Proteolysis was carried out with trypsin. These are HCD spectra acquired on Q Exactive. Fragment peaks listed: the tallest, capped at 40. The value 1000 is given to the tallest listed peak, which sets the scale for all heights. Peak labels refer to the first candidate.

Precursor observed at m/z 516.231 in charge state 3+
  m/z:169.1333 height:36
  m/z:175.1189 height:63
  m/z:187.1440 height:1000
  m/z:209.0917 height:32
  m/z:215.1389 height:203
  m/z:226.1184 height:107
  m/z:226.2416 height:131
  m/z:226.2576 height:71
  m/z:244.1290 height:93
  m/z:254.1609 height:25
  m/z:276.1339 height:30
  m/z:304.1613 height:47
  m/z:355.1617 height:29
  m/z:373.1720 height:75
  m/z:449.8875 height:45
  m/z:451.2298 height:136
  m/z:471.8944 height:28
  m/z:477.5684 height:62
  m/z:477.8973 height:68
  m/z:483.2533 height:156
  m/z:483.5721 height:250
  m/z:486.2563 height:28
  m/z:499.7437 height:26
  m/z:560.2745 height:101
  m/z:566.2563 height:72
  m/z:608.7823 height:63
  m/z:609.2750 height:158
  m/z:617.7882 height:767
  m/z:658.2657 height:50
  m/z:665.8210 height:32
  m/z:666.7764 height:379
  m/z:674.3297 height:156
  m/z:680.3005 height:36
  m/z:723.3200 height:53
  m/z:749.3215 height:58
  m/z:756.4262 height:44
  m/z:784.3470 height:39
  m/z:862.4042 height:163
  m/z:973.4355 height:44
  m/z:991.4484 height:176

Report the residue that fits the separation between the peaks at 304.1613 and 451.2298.
The separation is 147.0685, consistent with phenylalanine (F) at residue mass 147.0684.

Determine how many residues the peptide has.
12 amino acid residues.

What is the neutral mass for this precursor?
Mass (neutral) 1545.671 Da, computed as (m/z − 1.00728) × 3.

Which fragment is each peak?
175.1189 -> y1+ +R; 304.1613 -> y2+ +E; 451.2298 -> y3+ +F; 226.1184 -> y3++; 566.2563 -> y4+ +D; 680.3005 -> y5+ +N; 666.7764 -> y10++; 723.3200 -> y11++ +L; 215.1389 -> b2+ +TL; 749.3215 -> y6-H3PO4+; 862.4042 -> y7-H3PO4+; 991.4484 -> y8-H3PO4+; 560.2745 -> y9-H3PO4++; 617.7882 -> y10-H3PO4++; 658.2657 -> y10-NH3++; 674.3297 -> y11-H3PO4++; 499.7437 -> b9-H3PO4++; 187.1440 -> a2+; 483.5721 -> parent-H3PO4+++; 244.1290 -> DK internal; 355.1617 -> DKE-H2O internal; 373.1720 -> DKE internal; 486.2563 -> LDKE internal

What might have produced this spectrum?
TLDKELS[Phospho]NDFER
Confidence: 99%

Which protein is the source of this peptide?
Annexin D1 (ANN1, Q9SYT0), residues 64 to 75.

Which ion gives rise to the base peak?
m/z 187.1440 = a2+; the first 2 residues (TL), charge 1+, minus CO.

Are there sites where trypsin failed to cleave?
Missed after K4; count 1.

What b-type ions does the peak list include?
b2.